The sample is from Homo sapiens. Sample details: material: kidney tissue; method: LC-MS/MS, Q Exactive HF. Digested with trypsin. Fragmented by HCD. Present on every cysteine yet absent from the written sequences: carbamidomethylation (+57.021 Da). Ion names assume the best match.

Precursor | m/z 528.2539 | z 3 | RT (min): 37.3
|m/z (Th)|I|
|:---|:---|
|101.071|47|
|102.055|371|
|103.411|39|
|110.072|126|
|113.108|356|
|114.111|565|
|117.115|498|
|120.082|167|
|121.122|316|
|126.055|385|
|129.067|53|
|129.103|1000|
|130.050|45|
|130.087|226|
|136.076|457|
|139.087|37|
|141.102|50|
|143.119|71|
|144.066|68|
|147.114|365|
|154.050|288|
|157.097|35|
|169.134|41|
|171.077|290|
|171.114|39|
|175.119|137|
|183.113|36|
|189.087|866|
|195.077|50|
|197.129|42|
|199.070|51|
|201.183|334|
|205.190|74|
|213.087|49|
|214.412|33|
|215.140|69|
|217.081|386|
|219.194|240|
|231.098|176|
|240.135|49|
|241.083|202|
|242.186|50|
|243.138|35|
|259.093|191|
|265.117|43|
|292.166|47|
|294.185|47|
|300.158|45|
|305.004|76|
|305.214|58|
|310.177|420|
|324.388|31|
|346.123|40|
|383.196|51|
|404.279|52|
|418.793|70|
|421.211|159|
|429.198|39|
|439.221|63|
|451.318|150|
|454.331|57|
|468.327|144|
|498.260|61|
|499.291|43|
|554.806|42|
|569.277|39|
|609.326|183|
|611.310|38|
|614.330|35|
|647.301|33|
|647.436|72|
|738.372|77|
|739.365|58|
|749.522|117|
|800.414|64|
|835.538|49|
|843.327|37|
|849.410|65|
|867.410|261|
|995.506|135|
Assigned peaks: 129.103 y1-H2O, 189.087 a2, 136.076 imm. Y, 310.177 y2, 217.081 b2, 102.055 imm. E, 147.114 y1, 867.410 y7, 130.087 y1-NH3, 609.326 y5, 421.211 y3-H2O, 995.506 y8, 738.372 y6, 849.410 y7-H2O, 439.221 y3, 498.260 y8 2+, 739.365 y12-H2O 2+, 199.070 b2-H2O, 292.166 y2-H2O, 300.158 int(EGI), 554.806 y9 2+, 346.123 b3, 429.198 int(EEGI)
Ranked matches: {"SEEQ(+0.98)LKEEGIEYK": "confident"}
Theoretical neutral mass: 1581.7410 Da
Error: -0.7 ppm
From protein: Dihydrolipoyl dehydrogenase, mitochondrial (DLD, P09622)
Position in protein: 405-417
Taxon: Homo sapiens
Measured neutral mass: 1581.740 Da